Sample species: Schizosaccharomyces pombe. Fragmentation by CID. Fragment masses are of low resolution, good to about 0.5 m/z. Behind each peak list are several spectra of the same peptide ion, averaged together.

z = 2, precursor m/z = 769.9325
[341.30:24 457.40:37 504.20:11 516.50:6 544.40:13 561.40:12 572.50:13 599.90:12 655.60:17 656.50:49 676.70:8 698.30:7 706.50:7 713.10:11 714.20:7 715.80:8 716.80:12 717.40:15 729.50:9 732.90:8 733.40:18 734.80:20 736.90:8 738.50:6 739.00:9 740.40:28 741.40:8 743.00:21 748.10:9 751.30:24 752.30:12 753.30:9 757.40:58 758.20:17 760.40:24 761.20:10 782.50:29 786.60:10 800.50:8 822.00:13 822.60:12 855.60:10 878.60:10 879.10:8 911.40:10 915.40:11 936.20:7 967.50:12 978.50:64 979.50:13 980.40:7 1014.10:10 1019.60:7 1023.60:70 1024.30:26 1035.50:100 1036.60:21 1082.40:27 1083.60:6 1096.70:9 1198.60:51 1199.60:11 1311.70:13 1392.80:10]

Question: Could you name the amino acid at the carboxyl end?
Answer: K = lysine.

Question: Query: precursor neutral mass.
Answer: Using (m/z − 1.00728) × 2, the mass is 1537.850 Da.

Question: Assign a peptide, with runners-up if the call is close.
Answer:
1. NILYGPVPLDPNVK (prob. 0.99)

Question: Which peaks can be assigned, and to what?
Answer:
- 341.30: b3
- 457.40: y4
- 504.20: b4
- 544.40: b5-NH3
- 561.40: b5
- 572.50: y5
- 599.90: y11++
- 656.50: y12++
- 713.10: y13++
- 740.40: b7-NH3
- 741.40: b7-NH3 13C
- 757.40: b7
- 782.50: y7
- 967.50: b9
- 978.50: y9
- 979.50: y9 13C
- 1035.50: y10
- 1036.60: y10 13C
- 1082.40: b10
- 1083.60: b10 13C
- 1198.60: y11
- 1199.60: y11 13C
- 1311.70: y12
- 1392.80: b13

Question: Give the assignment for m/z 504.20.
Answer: The peak at m/z 504.20 is the ion b4, which here means the first 4 residues (NILY), charge 1+.